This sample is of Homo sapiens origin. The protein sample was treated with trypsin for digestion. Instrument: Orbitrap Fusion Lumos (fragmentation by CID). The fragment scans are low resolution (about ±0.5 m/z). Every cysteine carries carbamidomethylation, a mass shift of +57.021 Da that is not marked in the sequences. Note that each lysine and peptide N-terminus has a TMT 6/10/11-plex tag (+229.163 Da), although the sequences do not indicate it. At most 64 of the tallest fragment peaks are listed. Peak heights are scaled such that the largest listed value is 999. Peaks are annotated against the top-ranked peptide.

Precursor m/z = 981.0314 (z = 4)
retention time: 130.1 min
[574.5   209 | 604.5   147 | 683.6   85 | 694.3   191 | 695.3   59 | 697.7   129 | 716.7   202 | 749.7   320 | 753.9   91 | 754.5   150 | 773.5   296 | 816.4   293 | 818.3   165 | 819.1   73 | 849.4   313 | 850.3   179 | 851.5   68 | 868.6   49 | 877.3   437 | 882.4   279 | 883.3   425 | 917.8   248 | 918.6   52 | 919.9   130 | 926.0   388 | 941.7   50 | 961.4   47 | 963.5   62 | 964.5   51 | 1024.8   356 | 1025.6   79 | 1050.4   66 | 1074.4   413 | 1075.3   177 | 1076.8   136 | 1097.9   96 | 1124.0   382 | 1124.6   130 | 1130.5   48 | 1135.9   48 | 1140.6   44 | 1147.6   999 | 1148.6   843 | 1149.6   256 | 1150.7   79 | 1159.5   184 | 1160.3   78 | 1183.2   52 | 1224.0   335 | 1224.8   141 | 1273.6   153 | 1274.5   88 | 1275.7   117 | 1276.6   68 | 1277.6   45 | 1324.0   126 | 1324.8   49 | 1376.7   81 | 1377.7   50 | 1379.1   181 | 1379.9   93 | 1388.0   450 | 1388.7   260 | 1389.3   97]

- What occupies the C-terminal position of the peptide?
  R, that is, arginine.

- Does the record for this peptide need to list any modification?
  No modifications to list.

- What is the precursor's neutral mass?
  3920.096 Da. Working: subtract the proton mass 1.00728 from the m/z, then multiply by 4.

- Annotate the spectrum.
  694.3 -> y6+, 963.5 -> y9+, 1147.6 -> y11+, 574.5 -> y11++, 1275.7 -> y12+, 1376.7 -> y13+, 604.5 -> b8++, 697.7 -> b9++, 753.9 -> b10++, 917.8 -> b13++, 1024.8 -> b15++, 1074.4 -> b16++, 1124.0 -> b17++, 1159.5 -> b18++, 1224.0 -> b19++, 1273.6 -> b20++, 1324.0 -> b21++, 1388.0 -> b22++, 1130.5 -> y11-NH3+, 695.3 -> y6+ isotope, 1148.6 -> y11+ isotope, 1276.6 -> y12+ isotope, 1377.7 -> y13+ isotope

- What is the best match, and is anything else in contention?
  LIHEQDLEWLQQADVVVAEVTQPSLGVGYELGR (confidence 0.99)

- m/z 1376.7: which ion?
  The peak at m/z 1376.7 comes from y13+, that is, the last 13 residues (TQPSLGVGYELGR), charge 1+.

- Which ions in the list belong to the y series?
  y6, y9, y11, y12 and y13.

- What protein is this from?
  5-hydroxymethyl-dUMP N-hydrolase (DNPH1, O43598), residues 75 to 107.